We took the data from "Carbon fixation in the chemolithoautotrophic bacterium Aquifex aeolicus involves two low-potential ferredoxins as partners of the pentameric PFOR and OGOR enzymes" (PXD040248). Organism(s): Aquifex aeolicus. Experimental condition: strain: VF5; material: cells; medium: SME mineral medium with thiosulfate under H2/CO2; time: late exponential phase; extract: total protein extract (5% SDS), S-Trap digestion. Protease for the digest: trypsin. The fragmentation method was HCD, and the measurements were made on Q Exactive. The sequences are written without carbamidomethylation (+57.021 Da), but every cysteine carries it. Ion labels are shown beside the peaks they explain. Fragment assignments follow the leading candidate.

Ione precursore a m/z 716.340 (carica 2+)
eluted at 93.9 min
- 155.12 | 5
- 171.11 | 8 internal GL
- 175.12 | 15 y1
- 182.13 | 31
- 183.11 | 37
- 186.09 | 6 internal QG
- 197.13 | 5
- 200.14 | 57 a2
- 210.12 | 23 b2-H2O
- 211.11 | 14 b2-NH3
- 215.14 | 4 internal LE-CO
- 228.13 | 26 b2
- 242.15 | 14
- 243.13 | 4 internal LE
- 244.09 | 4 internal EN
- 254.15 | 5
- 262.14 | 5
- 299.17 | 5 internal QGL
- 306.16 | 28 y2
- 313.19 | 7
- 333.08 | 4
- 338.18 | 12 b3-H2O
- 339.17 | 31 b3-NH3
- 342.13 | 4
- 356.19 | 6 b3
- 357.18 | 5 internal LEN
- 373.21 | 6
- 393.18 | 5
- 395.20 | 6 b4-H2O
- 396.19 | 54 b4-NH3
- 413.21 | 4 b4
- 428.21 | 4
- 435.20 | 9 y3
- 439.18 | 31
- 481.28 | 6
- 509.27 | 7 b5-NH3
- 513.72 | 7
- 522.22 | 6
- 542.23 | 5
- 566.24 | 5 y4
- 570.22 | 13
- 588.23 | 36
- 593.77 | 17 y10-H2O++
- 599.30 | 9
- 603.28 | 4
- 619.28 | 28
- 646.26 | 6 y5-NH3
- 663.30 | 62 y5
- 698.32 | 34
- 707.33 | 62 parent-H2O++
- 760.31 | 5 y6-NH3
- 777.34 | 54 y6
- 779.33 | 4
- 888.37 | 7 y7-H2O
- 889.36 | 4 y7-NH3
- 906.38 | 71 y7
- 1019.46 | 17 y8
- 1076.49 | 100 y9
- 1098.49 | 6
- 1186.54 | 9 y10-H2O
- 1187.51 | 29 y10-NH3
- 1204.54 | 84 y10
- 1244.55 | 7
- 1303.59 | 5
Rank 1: QVQGLENPMEMR (firm)
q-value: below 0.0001 | Protein match: Large ribosomal subunit protein uL29 (rpmC, P56613) | Location: 40-51 | Order taken from the database: Q1-V2
Likely also present: AAVAVGCDGVFMETHPEPEK [z=3] - b3 242.15, b4 313.19, y3 373.21, y5 599.30, y10 1244.55